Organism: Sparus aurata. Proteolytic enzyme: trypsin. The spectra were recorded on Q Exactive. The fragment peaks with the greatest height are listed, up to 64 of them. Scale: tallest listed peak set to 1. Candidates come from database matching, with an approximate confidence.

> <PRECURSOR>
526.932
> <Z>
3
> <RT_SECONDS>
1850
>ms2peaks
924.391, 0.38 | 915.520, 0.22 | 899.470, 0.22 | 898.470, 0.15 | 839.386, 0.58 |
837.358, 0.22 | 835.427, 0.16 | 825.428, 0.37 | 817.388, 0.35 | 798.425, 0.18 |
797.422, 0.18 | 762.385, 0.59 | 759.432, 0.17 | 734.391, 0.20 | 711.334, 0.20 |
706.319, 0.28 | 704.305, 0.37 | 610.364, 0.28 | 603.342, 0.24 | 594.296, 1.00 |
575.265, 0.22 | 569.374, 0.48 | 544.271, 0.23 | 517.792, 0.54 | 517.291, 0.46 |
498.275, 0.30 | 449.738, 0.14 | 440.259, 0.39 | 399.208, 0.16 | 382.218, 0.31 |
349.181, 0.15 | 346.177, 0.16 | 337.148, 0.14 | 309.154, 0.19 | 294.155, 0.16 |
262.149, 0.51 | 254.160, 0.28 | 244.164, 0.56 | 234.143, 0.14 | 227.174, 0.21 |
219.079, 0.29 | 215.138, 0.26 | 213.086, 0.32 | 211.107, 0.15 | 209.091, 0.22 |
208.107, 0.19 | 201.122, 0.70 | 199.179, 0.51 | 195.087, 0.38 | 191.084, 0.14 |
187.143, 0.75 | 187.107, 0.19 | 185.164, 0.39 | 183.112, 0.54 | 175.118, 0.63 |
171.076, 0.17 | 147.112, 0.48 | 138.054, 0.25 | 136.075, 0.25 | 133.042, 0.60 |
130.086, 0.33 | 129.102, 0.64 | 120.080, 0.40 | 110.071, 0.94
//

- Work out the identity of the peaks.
  147.112 y1 +K
244.164 y2 +P
575.265 y5 +DDT
704.305 y6 +E
817.388 y7 +L
254.160 b2 +RP
382.218 b3 +Q
594.296 b5 +PD
346.177 b6++ +P
762.385 b7 +A
129.102 y1-H2O
130.086 y1-NH3
734.391 a7

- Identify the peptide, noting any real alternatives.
  RPQPDPALEDDTPK [secure]